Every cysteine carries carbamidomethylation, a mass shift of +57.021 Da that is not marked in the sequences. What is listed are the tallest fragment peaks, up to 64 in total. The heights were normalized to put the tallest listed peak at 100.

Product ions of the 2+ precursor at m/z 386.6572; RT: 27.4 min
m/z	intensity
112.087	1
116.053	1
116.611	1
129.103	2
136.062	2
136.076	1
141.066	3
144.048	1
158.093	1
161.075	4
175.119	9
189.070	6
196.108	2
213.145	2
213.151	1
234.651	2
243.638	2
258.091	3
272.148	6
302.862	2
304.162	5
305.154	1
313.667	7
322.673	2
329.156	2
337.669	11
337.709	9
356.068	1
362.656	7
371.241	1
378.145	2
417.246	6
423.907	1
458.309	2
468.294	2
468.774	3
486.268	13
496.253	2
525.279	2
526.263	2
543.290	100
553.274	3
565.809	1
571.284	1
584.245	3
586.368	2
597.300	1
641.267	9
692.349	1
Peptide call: MGAAS(+79.97)AGK [fairly high, 90%]
Mods: phosphorylation on S5
Elemental formula: C27H50N9O13PS
Theoretical neutral mass: 771.2986 Da
Mass error: +1.6 ppm
Explained intensity: 61%
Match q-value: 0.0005
From protein: Isoform 2 of C-type lectin domain family 18 member A (CLEC18A, A5D8T8-2)
Neutral mass: 771.300 Da
Fragment annotation: {"584.245": "y6", "641.267": "y7", "189.070": "b2", "129.103": "y1-H2O", "486.268": "y6-H3PO4", "243.638": "y6-H3PO4++", "543.290": "y7-H3PO4", "272.148": "y7-H3PO4++", "161.075": "a2", "337.669": "prec-H3PO4++", "378.145": "prec-NH3++"}

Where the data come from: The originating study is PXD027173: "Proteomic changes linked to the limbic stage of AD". The sample material stems from Homo sapiens. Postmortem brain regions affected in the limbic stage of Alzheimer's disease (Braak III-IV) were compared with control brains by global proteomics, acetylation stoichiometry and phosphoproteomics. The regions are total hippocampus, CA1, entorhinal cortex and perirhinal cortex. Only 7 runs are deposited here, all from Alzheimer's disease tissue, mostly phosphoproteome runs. Cleavage enzyme: trypsin. Tandem mass spectra were obtained on Q Exactive HF by means of HCD fragmentation.